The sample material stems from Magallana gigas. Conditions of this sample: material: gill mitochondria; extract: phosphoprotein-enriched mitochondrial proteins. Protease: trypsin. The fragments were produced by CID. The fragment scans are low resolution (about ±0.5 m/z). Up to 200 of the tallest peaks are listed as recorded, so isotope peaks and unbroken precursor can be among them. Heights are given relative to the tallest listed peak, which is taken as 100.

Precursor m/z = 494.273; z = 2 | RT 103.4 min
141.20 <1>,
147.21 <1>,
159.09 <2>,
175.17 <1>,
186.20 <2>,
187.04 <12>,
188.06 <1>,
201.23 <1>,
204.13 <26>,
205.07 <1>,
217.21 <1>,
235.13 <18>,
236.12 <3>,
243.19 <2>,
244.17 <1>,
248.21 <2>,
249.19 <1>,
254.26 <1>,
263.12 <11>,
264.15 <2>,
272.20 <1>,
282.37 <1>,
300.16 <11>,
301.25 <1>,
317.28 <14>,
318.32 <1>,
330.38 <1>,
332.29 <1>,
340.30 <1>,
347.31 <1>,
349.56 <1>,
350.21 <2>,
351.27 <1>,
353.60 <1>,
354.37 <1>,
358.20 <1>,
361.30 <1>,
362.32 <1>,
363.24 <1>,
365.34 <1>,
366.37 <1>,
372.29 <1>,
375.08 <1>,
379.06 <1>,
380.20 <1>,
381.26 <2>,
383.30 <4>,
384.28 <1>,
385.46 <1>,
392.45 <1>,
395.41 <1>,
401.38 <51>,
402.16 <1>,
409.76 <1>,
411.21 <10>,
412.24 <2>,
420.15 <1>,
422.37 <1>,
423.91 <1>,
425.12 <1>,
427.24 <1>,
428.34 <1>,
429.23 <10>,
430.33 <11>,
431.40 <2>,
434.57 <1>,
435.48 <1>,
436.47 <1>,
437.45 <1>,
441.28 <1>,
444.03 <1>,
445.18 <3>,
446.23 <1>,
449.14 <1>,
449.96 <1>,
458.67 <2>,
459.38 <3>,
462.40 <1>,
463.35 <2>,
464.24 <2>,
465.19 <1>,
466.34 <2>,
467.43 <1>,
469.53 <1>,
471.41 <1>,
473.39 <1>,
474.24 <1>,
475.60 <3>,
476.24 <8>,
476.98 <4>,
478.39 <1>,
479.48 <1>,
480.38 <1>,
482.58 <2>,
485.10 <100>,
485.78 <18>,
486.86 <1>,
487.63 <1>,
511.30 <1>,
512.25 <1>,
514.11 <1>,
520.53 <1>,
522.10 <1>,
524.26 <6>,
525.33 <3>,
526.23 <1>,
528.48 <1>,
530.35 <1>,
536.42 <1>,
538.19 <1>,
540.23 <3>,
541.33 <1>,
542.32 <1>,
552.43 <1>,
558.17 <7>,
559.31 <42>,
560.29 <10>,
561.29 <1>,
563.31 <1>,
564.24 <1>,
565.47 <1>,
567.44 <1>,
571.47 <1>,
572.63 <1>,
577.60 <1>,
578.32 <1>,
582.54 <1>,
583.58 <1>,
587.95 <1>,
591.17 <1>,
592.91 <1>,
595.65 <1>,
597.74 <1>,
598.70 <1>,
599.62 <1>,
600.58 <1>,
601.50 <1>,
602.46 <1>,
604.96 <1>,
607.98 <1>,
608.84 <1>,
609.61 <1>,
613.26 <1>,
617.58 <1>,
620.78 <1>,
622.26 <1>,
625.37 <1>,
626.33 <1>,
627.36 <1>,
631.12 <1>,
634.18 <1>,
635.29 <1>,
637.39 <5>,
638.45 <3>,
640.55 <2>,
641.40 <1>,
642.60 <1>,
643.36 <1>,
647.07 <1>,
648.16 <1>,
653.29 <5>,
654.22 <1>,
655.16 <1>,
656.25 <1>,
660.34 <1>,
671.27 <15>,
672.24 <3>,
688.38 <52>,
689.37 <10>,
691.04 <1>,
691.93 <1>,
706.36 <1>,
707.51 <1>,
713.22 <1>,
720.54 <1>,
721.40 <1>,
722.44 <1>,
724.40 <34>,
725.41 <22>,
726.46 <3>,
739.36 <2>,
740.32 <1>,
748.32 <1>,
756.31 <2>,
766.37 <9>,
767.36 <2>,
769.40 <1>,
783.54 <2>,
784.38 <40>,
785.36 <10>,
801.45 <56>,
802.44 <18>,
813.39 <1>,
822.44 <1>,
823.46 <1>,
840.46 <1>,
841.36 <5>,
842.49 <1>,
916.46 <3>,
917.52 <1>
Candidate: ADLEELLGK, firm
Mods: none
Theoretical neutral mass: 986.5284 Da
Intensity explained: 65%
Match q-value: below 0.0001
Measured neutral mass: 986.531 Da
Identified fragments: parent-H2O²⁺ at 485.10, y_7 at 801.45, y_6 at 688.38, y_7²⁺ at 401.38, y_5 at 559.31, b_7 at 784.38, y_2 at 204.13, y_7 13C at 802.44, b_6 at 671.27, y_3 at 317.28, b_2 at 187.04, y_4 at 430.33, b_3 at 300.16, b_4 at 429.23, b_7 13C at 785.36, y_6 13C at 689.37, b_4-H2O at 411.21, y_5 13C at 560.29, b_7-H2O at 766.37, b_5 at 558.17, b_6-H2O at 653.29, b_8 at 841.36, b_5-H2O at 540.23, y_8 at 916.46, b_6 13C at 672.24, b_7-H2O 13C at 767.36, a_2 at 159.09, y_4 13C at 431.40, b_5-H2O 13C at 541.33, b_6-H2O 13C at 654.22, b_8 13C at 842.49, y_8 13C at 917.52